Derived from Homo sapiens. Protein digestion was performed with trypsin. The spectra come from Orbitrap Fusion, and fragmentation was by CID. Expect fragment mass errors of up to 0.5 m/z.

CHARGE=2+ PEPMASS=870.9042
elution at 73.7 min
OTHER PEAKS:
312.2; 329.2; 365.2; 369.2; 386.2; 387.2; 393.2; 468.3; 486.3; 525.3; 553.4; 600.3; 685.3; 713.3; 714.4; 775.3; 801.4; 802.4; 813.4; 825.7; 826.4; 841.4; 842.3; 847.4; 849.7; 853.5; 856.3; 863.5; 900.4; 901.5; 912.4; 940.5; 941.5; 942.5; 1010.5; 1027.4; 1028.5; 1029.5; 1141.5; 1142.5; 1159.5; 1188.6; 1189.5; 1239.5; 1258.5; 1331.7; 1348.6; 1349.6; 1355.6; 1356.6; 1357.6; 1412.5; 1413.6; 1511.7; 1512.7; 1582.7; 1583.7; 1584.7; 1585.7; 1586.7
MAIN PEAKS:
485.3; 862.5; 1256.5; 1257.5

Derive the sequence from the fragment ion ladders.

In neutral form, the 2+ precursor at m/z 870.9042 has a mass of 1739.794 Da.

y ions in order from the C-terminus, measured from water plus a proton (19.018):
y? 329.2: +310.2 = a gap that fits F + Y, or M(+15.99) + Y (order open)
y? 386.2: +57.0 = G
y? 485.3: +99.1 = V
y? 600.3: +115.0 = D
y? 801.4: +201.1 = a gap that fits N + S (order open)
y? 900.4: +99.0 = V
y? 1028.5: +128.1 = Q
y? 1188.6: +160.1 = C(+57.02)
y? 1348.6: +160.0 = C(+57.02)
Final y -> MH+: 392.2 = Y with the terminal +229.16

Reading from the N-terminal end, the b series starts at a proton (1.007):
b1 393.2: +392.2 = Y with the terminal +229.16
b2 553.4: +160.2 = C(+57.02)
b3 713.3: +159.9 = C(+57.02)
b4 841.4: +128.1 = Q
b5 940.5: +99.1 = V
b6 1027.4: +86.9 = S
b7 1141.5: +114.1 = N
b8 1256.5: +115.0 = D
b9 1355.6: +99.1 = V
b10 1412.5: +56.9 = G
From the final b ion to the full peptide (MH+, water subtracted): 310.3 = a gap that fits F + Y, or M(+15.99) + Y (order open)

Sequence with mass gaps: (+229.16)-YC(+57.02)C(+57.02)QVSNDVG[310.2 Da].

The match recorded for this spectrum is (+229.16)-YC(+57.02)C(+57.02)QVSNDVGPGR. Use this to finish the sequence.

310.2 = PGR (calculated 310.175)
The whole peptide comes to 1739.792 Da, against 1739.794 measured.

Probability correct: 99%
Fragment assignments: 329.2 (y3); 386.2 (y4); 485.3 (y5); 600.3 (y6); 801.4 (y8); 900.4 (y9); 1028.5 (y10); 1188.6 (y11); 1348.6 (y12); 393.2 (b1); 553.4 (b2); 713.3 (b3); 841.4 (b4); 940.5 (b5); 1027.4 (b6); 1141.5 (b7); 1256.5 (b8); 1355.6 (b9); 1412.5 (b10); 312.2 (y3-NH3); 369.2 (y4-NH3); 468.3 (y5-NH3); 1239.5 (b8-NH3); 365.2 (a1); 525.3 (a2); 685.3 (a3); 813.4 (a4); 912.4 (a5); 387.2 (y4 M+1); 486.3 (y5 M+1); 802.4 (y8 M+1); 842.3 (b4 M+1); 901.5 (y9 M+1); 941.5 (b5 M+1); 1029.5 (y10 M+1); 1142.5 (b7 M+1); 1257.5 (b8 M+1); 1349.6 (y12 M+1); 1413.6 (b10 M+1)